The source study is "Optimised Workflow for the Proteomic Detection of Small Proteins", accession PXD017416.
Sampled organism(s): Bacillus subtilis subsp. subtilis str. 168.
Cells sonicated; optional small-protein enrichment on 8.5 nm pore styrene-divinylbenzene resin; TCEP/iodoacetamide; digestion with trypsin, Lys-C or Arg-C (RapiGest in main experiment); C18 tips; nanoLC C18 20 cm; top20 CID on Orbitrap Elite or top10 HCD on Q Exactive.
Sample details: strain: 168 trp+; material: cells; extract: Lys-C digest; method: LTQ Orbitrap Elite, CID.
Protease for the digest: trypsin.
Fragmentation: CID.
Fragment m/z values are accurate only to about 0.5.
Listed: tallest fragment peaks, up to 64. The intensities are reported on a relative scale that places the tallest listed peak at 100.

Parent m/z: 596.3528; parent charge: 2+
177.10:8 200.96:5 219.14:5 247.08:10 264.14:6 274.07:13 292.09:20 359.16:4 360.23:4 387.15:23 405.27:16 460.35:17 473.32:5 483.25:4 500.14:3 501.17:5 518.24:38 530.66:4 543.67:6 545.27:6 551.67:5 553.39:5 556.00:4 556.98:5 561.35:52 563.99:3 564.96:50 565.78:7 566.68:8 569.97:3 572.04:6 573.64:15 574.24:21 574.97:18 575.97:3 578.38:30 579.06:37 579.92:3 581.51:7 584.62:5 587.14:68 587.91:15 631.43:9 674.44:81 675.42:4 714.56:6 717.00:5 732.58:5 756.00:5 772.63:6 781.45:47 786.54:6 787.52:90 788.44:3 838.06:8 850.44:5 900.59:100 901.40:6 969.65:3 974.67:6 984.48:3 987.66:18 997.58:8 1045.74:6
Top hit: [Carbamidomethyl]-FSLLLTEIAK
Reliability: 75%
Observed mass: 1190.691 Da
What each peak is: 900.59 y8 | 787.52 y7 | 674.44 y6 | 587.14 precursor-H2O^2 | 561.35 y5 | 518.24 b4 | 387.15 b3-H2O | 292.09 b2 | 987.66 y9 | 460.35 y4 | 405.27 b3 | 274.07 b2-H2O | 631.43 b5 | 177.10 a1 | 1045.74 b9 | 901.40 y8 isotope | 714.56 b6-H2O | 974.67 b8 | 264.14 a2 | 732.58 b6 | 675.42 y6 isotope | 969.65 y9-H2O | 788.44 y7 isotope